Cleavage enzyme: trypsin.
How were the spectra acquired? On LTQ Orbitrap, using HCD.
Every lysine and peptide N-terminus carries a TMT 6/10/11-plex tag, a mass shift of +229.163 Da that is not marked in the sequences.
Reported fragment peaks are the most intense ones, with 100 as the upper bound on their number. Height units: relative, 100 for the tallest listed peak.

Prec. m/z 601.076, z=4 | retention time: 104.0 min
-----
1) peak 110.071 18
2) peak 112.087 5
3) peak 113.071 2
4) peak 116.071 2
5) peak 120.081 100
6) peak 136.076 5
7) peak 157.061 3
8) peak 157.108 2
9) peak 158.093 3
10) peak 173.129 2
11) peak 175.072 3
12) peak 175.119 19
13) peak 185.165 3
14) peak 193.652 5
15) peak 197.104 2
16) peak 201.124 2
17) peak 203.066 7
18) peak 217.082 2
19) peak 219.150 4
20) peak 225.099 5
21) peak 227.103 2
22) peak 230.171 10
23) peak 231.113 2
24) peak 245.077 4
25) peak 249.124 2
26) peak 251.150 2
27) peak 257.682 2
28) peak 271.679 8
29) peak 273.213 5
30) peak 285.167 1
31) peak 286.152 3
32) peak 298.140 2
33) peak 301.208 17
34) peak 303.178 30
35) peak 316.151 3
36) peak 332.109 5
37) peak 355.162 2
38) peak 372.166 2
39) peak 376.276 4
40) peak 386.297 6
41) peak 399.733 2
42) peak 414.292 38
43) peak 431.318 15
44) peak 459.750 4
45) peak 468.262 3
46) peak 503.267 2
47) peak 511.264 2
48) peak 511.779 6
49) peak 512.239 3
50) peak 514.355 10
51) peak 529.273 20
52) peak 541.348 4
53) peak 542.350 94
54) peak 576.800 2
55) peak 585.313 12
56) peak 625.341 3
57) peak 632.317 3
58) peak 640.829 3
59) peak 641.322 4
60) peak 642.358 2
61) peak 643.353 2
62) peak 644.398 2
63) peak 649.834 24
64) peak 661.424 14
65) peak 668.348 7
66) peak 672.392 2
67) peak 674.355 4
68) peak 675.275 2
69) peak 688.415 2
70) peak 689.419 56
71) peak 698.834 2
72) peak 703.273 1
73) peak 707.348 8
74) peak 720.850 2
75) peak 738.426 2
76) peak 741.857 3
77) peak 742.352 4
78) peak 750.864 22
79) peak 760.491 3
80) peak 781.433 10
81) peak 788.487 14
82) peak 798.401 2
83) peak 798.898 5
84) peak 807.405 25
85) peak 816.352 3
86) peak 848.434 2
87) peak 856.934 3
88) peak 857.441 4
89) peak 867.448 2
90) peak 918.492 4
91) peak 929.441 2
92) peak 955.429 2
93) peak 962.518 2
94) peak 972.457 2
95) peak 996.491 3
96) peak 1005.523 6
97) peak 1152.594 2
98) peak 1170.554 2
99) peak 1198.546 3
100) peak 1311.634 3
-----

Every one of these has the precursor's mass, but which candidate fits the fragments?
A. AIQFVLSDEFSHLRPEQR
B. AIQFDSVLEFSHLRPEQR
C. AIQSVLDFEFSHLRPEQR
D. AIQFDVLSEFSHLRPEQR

AIQFVLSDEFSHLRPEQR, option A.

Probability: 99%
Matched peaks:
- 110.071: H immonium
- 112.087: R-NH3 immonium
- 120.081: F immonium
- 157.108: y1-H2O
- 158.093: y1-NH3
- 173.129: internal LS-CO
- 175.072: internal SD-CO
- 175.119: y1
- 197.104: internal SH-CO
- 201.124: internal LS
- 203.066: internal SD
- 217.082: internal DE-CO
- 225.099: internal SH
- 227.103: internal PE
- 230.171: intact tag
- 245.077: internal DE
- 251.150: internal HL
- 273.213: a1
- 285.167: y2-H2O
- 286.152: y2-NH3
- 298.140: internal LSD-H2O
- 301.208: b1
- 303.178: y2
- 316.151: internal LSD
- 332.109: internal SDE
- 355.162: internal PEQ
- 372.166: internal FSH
- 386.297: a2
- 399.733: y6 2+
- 414.292: b2
- 459.750: y7-NH3 2+
- 468.262: y7 2+
- 503.267: y8-NH3 2+
- 511.264: y4-H2O
- 511.779: y8 2+
- 514.355: a3
- 529.273: y4
- 542.350: b3
- 576.800: y9-NH3 2+
- 585.313: y9 2+
- 640.829: y10-H2O 2+
- 641.322: y10-NH3 2+
- 649.834: y10 2+
- 661.424: a4
- 668.348: y5-NH3
- 672.392: b4-NH3
- 689.419: b4
- 698.834: y11-NH3 2+
- 707.348: y11 2+
- 741.857: y12-H2O 2+
- 742.352: y12-NH3 2+
- 750.864: y12 2+
- 760.491: a5
- 781.433: y6-NH3
- 788.487: b5
- 798.401: y13-H2O 2+
- 798.898: y13-NH3 2+
- 807.405: y13 2+
- 848.434: y14-NH3 2+
- 856.934: y14 2+
- 857.441: y14 2+ M+1
- 918.492: y7-NH3
- 1005.523: y8-NH3
- 1152.594: y9-NH3